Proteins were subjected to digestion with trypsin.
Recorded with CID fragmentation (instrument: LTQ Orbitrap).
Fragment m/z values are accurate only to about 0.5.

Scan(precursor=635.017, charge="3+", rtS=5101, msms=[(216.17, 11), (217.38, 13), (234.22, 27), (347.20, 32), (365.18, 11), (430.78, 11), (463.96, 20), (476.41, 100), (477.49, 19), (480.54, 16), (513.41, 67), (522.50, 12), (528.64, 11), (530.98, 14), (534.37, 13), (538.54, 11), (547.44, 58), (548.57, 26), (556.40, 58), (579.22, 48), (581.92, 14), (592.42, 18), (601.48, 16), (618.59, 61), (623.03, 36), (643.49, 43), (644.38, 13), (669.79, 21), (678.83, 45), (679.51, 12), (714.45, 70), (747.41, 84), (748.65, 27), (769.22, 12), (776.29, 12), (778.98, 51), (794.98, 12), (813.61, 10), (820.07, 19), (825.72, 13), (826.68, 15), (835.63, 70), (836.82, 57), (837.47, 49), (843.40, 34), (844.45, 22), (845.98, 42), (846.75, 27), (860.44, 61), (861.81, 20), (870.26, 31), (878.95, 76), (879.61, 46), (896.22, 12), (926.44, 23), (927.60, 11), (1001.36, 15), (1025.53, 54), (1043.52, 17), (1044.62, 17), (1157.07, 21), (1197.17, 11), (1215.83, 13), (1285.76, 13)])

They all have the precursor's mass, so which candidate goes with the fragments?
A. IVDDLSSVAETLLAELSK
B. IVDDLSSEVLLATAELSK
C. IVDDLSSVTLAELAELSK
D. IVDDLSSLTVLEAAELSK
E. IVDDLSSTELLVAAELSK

Best fit: D
Matched b and y ions stand at 7 for A, 9 for B, 10 for C, 17 for D and 9 for E.

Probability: 0.99
Marked peaks: y(2)-H2O = 216.17, y(2) = 234.22, y(3) = 347.20, y(8)++ = 430.78, b(9)-H2O++ = 463.96, y(4) = 476.41, y(4) M+1 = 477.49, y(9)++ = 480.54, b(10)-H2O++ = 513.41, y(10)++ = 530.98, y(5) = 547.44, y(5) M+1 = 548.57, b(5) = 556.40, b(11)++ = 579.22, y(6)-NH3 = 601.48, y(6) = 618.59, b(6) or b(12)++ = 643.49, b(13)++ = 678.83, b(14)++ = 714.45, y(7) = 747.41, b(15)++ = 778.98, b(16)-H2O++ = 826.68, b(16)++ = 835.63, b(8) = 843.40, b(8) M+1 = 844.45, y(16)++ = 845.98, y(8) = 860.44, b(17)-H2O++ = 870.26, b(17)++ = 878.95, b(10) = 1043.52, b(12) = 1285.76